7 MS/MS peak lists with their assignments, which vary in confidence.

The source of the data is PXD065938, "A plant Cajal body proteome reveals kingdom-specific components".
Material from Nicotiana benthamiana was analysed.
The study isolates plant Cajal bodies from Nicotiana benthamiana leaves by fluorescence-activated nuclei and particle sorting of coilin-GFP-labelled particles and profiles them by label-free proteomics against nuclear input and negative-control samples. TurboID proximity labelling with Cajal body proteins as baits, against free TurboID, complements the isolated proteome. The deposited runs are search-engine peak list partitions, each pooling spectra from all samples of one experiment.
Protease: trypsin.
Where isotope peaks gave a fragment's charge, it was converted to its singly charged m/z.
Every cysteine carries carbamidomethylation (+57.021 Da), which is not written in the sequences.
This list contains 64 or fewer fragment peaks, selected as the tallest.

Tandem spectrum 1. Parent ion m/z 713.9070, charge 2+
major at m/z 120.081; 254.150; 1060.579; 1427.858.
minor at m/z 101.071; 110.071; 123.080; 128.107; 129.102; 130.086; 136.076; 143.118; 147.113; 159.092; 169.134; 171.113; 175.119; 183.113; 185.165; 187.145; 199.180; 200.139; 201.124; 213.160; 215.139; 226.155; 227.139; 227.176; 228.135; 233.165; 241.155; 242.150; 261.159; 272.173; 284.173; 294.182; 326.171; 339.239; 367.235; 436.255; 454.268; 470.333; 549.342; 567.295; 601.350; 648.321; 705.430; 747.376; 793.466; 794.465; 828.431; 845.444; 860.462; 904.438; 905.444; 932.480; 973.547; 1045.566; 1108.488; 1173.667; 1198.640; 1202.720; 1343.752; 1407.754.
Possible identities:
#1 [Delta:H(2)C(2)]-INISHIGSATFLK (prob. 25%)
#2 [Delta:H(2)C(2)]-INISIHGSATFLK (prob. 15%)
#3 something unlisted (prob. 60%)
The order of two neighbouring residues is in doubt.
What each peak is, taking the likeliest candidate:
110.07 → imm H
120.08 → imm F
129.10 → y1-H2O
130.09 → y1-NH3
147.11 → y1
226.16 → a2
254.15 → b2
339.24 → a3
367.24 → b3
436.26 → b4-H2O
454.27 → b4
973.55 → y9
1060.58 → y10
1173.67 → y11

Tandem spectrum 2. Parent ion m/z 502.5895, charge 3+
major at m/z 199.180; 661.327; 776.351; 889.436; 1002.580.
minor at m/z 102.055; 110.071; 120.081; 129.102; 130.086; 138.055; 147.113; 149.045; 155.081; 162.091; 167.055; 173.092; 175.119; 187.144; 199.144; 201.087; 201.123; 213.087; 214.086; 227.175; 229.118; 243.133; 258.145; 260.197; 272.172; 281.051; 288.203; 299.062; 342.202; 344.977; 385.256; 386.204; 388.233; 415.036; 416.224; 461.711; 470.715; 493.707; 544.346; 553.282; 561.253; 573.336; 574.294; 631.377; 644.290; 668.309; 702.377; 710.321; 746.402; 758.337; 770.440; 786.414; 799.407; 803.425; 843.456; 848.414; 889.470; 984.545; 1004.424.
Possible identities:
#1 KSDTETPDSGAVAVK at M+1 (prob. 90%)
Source protein: Nuclear pore complex protein Nup136a (NbNup136a, W6JLE5) | Stretches of unproven order: K1-E5, G10-V14
What each peak is:
102.06 → imm E
129.10 → y1-H2O
130.09 → y1-NH3
147.11 → y1
544.35 → y6
561.25 → b5
631.38 → y7
644.29 → b6-H2O
746.40 → y8
843.46 → y9

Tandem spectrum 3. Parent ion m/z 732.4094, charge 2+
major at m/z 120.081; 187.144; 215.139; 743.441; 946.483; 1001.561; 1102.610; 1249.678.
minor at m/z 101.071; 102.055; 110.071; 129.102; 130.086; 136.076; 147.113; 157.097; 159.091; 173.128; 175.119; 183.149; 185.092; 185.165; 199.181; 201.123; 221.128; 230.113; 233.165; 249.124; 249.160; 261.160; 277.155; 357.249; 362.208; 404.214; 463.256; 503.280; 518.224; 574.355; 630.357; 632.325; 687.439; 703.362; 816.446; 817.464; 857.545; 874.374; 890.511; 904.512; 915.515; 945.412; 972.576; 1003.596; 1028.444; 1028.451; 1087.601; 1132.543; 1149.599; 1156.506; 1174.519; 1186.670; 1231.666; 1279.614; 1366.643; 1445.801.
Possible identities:
#1 TLFTPSSSVLLE[Methyl]R (prob. 80%)
#2 something unlisted (prob. 20%)
What each peak is:
120.08 → imm F
157.10 → internal PS-CO
175.12 → y1
185.09 → internal PS
187.14 → a2
215.14 → b2
221.13 → internal FT-CO
233.17 → internal LF-CO
249.12 → internal FT
261.16 → internal LF
362.21 → b3
463.26 → b4
904.51 → y8
1001.56 → y9
1102.61 → y10
1231.67 → y11-H2O
1249.68 → y11

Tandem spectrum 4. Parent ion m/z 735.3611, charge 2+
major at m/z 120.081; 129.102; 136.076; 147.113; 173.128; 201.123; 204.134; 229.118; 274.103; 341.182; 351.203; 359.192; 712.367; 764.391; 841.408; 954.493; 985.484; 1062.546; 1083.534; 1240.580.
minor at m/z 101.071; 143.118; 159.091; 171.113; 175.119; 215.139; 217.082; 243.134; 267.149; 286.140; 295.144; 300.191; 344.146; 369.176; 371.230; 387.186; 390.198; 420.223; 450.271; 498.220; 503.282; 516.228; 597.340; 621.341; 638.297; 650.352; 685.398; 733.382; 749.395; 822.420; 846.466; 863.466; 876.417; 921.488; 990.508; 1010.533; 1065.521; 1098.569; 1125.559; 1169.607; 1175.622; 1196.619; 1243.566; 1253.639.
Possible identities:
#1 TN[Deamidated]GIEIEDFVFGK (prob. 98%)
Precursor mass error: -0.6 ppm | Stretches of unproven order: T1-N2
What each peak is:
120.08 → imm F
129.10 → y1-H2O
143.12 → internal GI-CO
147.11 → y1
171.11 → internal GI
204.13 → y2
215.14 → internal IE-CO
217.08 → b2
243.13 → internal IE
274.10 → b3
286.14 → internal N[Deamidated]GI
351.20 → y3
359.19 → a4
369.18 → b4-H2O
387.19 → b4
450.27 → y4
498.22 → b5-H2O
516.23 → b5
597.34 → y5
712.37 → y6
841.41 → y7
954.49 → y8
1065.52 → y9-H2O
1083.53 → y9
1196.62 → y10
1253.64 → y11

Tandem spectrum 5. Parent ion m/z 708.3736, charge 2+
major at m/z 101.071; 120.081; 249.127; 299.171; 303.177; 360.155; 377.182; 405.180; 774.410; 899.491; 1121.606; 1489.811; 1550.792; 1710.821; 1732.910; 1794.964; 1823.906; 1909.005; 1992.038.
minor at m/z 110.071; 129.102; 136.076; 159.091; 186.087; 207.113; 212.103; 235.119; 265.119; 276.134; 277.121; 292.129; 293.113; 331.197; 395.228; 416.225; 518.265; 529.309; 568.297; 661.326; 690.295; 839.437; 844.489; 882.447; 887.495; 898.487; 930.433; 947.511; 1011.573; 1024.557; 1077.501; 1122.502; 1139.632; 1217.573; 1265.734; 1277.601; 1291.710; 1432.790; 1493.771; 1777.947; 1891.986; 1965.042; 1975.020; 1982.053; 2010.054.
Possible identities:
#1 M[Dioxidation]IQIPLEDLPSK (prob. 35%)
#2 something unlisted (prob. 65%)
What each peak is:
101.07 → imm Q
129.10 → y1-H2O
249.13 → a2
277.12 → b2
331.20 → y3
377.18 → a3
405.18 → b3
518.27 → b4
568.30 → internal PLEDL
839.44 → b7-H2O
898.49 → y8
1011.57 → y9
1139.63 → y10

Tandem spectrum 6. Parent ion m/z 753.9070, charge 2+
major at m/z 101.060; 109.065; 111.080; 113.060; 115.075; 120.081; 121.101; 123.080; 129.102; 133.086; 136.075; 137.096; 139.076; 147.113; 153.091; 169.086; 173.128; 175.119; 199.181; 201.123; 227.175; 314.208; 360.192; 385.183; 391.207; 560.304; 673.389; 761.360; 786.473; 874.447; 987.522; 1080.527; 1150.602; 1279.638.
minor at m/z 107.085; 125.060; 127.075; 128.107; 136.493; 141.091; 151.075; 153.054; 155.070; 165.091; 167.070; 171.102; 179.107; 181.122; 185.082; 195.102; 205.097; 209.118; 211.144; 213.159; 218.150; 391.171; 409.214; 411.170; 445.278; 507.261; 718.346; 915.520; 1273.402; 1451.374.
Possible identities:
#1 LLEYLIYFFER at M+1 (prob. 99%)
Stretches of unproven order: Y7-E10
What each peak is:
120.08 → imm F
136.08 → imm Y
175.12 → y1
199.18 → a2
227.18 → b2
761.36 → y5
874.45 → y6
987.52 → y7
1150.60 → y8
1279.64 → y9

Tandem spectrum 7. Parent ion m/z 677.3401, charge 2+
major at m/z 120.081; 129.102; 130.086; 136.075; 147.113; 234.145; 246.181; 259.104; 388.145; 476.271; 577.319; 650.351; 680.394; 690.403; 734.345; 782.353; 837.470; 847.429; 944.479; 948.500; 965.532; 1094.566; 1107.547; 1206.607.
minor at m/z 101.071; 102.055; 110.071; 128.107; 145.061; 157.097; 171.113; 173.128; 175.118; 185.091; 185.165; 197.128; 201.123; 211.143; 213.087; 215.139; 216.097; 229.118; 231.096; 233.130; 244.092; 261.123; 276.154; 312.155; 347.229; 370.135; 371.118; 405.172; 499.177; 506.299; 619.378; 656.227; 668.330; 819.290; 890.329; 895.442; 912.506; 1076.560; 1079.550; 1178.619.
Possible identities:
#1 SGNEQFLTEISK at M+1 (prob. 99%)
Source protein: Dolichyl-diphosphooligosaccharide--protein glycosyltransferase 48 kDa subunit (LOC107822577, A0A1S4CU23) | Stretches of unproven order: S1-G2
What each peak is:
101.07 → imm Q
102.06 → imm E
120.08 → imm F
129.10 → y1-H2O
130.09 → y1-NH3
145.06 → b2
147.11 → y1
173.13 → internal IS-CO
197.13 → internal LT-H2O
201.12 → internal IS
213.09 → internal TE-H2O
215.14 → internal LT
216.10 → internal NE-CO
231.10 → internal TE
234.15 → y2
244.09 → internal NE
259.10 → b3
347.23 → y3
370.14 → b4-H2O
371.12 → b4-NH3
388.15 → b4
476.27 → y4
499.18 → b5-NH3
577.32 → y5
668.33 → p-NH3++
690.40 → y6
837.47 → y7
948.50 → y8-NH3
965.53 → y8
1076.56 → y9-H2O
1094.57 → y9